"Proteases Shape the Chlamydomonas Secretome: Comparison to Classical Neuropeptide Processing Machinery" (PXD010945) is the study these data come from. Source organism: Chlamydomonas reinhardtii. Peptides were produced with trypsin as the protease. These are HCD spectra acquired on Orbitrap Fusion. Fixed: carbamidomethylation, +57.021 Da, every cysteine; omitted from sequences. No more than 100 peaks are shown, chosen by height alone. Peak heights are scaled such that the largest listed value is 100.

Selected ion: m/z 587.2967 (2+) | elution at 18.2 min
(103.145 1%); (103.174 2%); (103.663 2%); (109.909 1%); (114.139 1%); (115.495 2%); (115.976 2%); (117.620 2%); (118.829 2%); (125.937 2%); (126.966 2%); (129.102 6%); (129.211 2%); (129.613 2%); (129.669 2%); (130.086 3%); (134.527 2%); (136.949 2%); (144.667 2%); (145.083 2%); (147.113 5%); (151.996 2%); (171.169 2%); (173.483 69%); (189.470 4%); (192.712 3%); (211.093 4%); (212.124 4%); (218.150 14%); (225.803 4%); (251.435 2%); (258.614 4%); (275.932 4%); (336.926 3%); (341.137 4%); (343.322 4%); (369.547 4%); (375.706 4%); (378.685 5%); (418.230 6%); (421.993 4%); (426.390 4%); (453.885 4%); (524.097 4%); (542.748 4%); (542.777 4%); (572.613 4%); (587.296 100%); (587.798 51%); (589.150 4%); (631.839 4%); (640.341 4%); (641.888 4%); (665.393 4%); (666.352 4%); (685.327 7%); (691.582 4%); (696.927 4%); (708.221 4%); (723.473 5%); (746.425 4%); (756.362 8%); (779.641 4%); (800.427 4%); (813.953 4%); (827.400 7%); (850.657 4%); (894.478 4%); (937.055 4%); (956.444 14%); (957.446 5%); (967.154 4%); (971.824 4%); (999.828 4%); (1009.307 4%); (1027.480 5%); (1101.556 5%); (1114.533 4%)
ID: RADAAEAAAEAK (fairly confident)
Explained intensity: 47%
Taxon: Chlamydomonas reinhardtii
Observed mass: 1172.579 Da
Fragment assignments:
ion	m/z
y1 +K	147.11
y2 +A	218.15
y4 +AE	418.23
b7	685.33
b8 +A	756.36
b8^2	378.69
b9 +A	827.40
b10 +E	956.44
b11 +A	1027.48
y1-H2O	129.10
y1-NH3	130.09
precursor^2	587.30
precursor^2 13C	587.80
b10 13C	957.45